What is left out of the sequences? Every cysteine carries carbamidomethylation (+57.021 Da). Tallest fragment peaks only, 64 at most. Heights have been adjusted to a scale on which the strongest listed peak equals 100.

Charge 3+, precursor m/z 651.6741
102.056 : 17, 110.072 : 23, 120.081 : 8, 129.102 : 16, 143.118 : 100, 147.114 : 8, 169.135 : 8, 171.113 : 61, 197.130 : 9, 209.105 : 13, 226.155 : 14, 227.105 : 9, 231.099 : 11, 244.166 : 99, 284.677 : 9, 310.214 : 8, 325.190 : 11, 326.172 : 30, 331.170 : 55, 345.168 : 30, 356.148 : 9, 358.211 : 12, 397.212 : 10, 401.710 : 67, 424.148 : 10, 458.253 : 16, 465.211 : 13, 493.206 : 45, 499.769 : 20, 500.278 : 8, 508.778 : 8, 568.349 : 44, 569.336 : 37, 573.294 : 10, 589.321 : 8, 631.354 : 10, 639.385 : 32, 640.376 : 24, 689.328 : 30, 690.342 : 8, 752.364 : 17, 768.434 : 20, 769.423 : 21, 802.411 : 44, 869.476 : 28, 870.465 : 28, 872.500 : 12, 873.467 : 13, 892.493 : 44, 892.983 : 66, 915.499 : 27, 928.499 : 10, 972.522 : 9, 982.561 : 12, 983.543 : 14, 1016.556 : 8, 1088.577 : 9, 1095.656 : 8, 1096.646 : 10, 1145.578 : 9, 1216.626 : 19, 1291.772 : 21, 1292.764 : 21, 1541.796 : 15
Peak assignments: Imm-E (102.056), Imm-H (110.072), b2 (209.105), y5 (631.354), b7 (752.364), y7 (872.500), y8-H2O (983.543), y9 (1088.577)
Peptide candidates:
1. HATALEELSEQLEQAKR (90%)
Molecular formula: C82H137N25O30
Calculated mass: 1951.9963 Da
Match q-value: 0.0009
Protein: Myosin-10 (Myh10, Q61879)
Location: 1201-1217
Observed mass: 1952.000 Da
Likely co-fragmented peptide: VAPEEHPVLLTEAPLNPK [z=3] - y1 (147.114), b2 (171.113), y2 (244.166), y3 (358.211), b4 (397.212), y5 (568.349), y6 (639.385), y7 (768.434), y8 (869.476), b9 (972.522), y9 (982.561), y12 (1291.772)

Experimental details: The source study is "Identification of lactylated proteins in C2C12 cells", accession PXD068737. Biological source: Mus musculus. Sample details: strain: C2C12; material: cells; treatment: lactate; dose: 50 mM; extract: anti-lactyl-lysine immunoprecipitation. Digestion protease: trypsin. Instrument = Orbitrap Exploris 480; fragmentation = HCD.